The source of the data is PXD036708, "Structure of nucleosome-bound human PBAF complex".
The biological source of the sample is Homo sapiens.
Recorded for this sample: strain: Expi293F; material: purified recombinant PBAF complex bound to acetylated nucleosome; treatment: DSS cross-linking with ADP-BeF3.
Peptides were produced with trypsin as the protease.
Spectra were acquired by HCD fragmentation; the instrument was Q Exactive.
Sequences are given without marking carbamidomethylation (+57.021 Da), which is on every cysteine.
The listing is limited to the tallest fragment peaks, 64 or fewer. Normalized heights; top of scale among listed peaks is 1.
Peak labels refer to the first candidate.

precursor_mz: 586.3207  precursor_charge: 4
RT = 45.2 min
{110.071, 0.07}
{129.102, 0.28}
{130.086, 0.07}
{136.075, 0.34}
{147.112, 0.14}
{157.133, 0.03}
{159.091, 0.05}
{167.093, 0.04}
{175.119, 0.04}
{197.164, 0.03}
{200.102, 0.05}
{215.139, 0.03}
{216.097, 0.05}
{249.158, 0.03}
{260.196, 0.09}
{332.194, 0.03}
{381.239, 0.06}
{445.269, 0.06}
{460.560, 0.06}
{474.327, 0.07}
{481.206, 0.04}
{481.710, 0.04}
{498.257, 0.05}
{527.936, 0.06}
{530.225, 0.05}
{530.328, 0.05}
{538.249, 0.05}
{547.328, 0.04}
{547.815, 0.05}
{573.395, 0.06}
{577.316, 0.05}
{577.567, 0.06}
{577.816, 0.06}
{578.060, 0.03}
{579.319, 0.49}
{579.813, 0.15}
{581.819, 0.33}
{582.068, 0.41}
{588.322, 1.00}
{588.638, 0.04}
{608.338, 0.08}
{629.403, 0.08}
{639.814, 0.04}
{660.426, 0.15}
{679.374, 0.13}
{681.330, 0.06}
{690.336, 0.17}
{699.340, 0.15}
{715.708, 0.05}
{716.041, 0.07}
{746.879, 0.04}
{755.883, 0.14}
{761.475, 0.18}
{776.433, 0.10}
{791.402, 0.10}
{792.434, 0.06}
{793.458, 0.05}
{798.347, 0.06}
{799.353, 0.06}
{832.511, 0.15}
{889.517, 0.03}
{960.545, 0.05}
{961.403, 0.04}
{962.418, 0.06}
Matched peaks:
147.112 → y1
260.196 → y2
474.327 → y4
573.395 → y5
660.426 → y6
761.475 → y7
381.239 → y7++
832.511 → y8
699.340 → b13++
755.883 → b14++
791.402 → b15++
527.936 → b15+++
129.102 → y1-H2O
130.086 → y1-NH3
639.814 → b12-H2O++
690.336 → b13-H2O++
746.879 → b14-H2O++
581.819 → precursor-H2O++++
582.068 → precursor-NH3++++
215.139 → internal TL
110.071 → Imm-H
136.075 → Imm-Y
Sequences that fit:
1. KIVASSHDHGYTTLATSVTLLK (90%)
Elemental formula: C104H172N28O33
Theoretical neutral mass: 2341.2642 Da
Explained intensity: 46%
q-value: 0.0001